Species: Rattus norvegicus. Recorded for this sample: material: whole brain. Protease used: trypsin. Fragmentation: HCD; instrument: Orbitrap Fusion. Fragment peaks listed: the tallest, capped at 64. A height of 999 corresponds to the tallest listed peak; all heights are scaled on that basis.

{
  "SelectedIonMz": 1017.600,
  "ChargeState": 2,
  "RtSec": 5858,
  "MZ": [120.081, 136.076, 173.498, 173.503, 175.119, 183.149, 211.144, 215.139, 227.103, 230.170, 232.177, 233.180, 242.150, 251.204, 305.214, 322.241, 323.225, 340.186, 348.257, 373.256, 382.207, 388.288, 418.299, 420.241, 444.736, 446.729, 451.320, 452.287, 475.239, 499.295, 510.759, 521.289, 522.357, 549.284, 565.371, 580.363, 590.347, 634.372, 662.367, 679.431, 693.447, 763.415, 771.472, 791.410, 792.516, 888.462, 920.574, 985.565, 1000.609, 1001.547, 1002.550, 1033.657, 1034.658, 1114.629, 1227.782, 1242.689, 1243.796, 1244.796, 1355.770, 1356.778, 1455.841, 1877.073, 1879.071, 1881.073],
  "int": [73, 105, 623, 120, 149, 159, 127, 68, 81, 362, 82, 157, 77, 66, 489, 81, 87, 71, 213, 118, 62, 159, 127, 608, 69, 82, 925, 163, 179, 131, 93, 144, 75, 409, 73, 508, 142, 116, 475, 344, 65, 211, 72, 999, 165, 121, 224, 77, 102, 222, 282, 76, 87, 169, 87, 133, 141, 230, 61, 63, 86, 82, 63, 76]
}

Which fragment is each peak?
b_4 at 791.410 | y_1 at 451.320 | b_1 at 420.241 | y_2 at 580.363 | intact tag at 305.214 | b_3 at 662.367 | b_2 at 549.284 | y_3 at 679.431 | y_5 at 920.574 | b_6 at 1001.547 | a_4 at 763.415 | b_7 at 1114.629 | y_4 at 792.516 | internal-PLIQ at 452.287 | internal-PL-CO at 183.149 | a_2 at 521.289 | y_8 at 1243.796 | b_8 at 1242.689 | internal-PL at 211.144 | b_5 at 888.462 | a_3 at 634.372 | y_6 13C at 1034.658 | internal-EP at 227.103 | internal-IQ at 242.150 | y_6 at 1033.657 | internal-PLIQL at 565.371 | internal-LEP at 340.186 | b_9 13C at 1356.778 | b_9 at 1355.770

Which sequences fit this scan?
(+304.21)-DELEPLIQLVEK(+304.21) [very high]

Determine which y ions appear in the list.
y1, y2, y3, y4, y5, y6 and y8.